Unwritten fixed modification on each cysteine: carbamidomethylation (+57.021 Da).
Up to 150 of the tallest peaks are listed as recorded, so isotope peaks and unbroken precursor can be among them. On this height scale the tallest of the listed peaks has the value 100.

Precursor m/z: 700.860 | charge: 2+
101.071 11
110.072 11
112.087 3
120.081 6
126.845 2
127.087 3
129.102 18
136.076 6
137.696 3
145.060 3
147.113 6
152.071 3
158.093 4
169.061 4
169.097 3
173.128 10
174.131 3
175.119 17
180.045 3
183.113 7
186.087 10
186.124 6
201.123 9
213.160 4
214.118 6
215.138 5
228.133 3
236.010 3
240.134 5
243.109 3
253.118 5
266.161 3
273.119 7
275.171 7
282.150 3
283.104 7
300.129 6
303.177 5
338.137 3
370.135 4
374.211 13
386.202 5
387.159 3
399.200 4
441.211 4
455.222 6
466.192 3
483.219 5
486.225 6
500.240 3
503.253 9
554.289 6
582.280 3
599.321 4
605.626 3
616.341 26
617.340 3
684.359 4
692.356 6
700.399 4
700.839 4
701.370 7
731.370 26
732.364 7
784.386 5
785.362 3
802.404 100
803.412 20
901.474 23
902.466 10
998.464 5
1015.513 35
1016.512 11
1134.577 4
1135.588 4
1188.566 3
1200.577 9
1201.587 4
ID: LSGQNVADLEAGAR
Assignment confidence: very high, 99%
Molecular formula: C57H97N19O22; Share of listed intensity explained: 69%; Bonds covered: 10 of 13; Protein match: Cysteine--tRNA ligase (cysS, E6MDH2); Protein's organism: Pseudoramibacter alactolyticus; Observed mass: 1399.705 Da; Stretches of unproven order: L1-S2, G3-Q4, G12-A13
Interpreted peaks:
m/z 802.404: y8
m/z 1015.513: y10
m/z 731.370: y7
m/z 616.341: y6
m/z 901.474: y9
m/z 803.412: y8 M+1
m/z 175.119: y1
m/z 374.211: y4
m/z 1016.512: y10 M+1
m/z 101.071: imm. Q
m/z 186.087: internal-GQ
m/z 173.128: a2
m/z 201.123: b2
m/z 503.253: y5
m/z 1200.577: y12
m/z 183.113: b2-H2O
m/z 273.119: internal-SGQ
m/z 486.225: y5-NH3
m/z 300.129: internal-GQN
m/z 186.124: internal-NV-CO
m/z 214.118: internal-NV
m/z 692.356: p-NH3^2
m/z 240.134: b3-H2O
m/z 386.202: b4
m/z 483.219: b5-NH3
m/z 303.177: y3
m/z 784.386: y8-H2O
m/z 399.200: internal-GQNV
m/z 1201.587: y12 M+1
m/z 599.321: b6
m/z 158.093: y1-NH3
m/z 617.340: y6 M+1
m/z 145.060: internal-SG
m/z 243.109: internal-QN
m/z 582.280: b6-NH3
m/z 387.159: internal-SGQN
m/z 500.240: b5
m/z 112.087: imm. R-NH3
m/z 174.131: a2 M+1

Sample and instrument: Species listed for the study: Anaerostipes caccae and Pseudoramibacter alactolyticus. Sample details: material: cells; time: mid-exponential phase. Digested with trypsin. The fragmentation method was HCD, and the measurements were made on Q Exactive.